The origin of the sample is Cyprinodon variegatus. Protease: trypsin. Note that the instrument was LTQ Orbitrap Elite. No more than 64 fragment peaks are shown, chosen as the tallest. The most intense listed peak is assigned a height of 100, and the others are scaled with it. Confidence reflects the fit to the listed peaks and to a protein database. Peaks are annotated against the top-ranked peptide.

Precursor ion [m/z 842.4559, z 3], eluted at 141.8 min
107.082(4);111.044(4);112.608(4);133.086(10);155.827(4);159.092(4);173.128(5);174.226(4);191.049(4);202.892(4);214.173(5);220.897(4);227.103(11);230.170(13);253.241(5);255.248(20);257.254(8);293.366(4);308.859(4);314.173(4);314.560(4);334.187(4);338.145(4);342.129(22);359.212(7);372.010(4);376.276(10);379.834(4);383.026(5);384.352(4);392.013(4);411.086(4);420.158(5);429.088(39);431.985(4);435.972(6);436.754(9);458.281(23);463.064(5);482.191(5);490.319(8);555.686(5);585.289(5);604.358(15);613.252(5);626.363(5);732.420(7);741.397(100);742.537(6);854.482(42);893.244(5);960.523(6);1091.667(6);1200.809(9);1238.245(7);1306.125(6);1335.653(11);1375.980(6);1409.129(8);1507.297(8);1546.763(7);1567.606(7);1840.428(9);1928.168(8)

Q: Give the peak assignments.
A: {"y1": 376.276, "y2": 490.319, "y3": 604.358, "y4": 732.420, "y6": 960.523, "b1": 359.212, "b2": 458.281, "b5": 741.397, "b6": 854.482, "b11-H2O": 1335.653, "int PED": 342.129, "tag ion": 230.170}

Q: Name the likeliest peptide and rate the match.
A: [TMT6plex]-EVPADIPEDASLVDLQNNK[TMT6plex]
Assignment confidence: 0.99

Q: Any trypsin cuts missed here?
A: No.

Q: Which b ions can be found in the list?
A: b1, b2, b5 and b6.

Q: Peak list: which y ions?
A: y1, y2, y3, y4 and y6.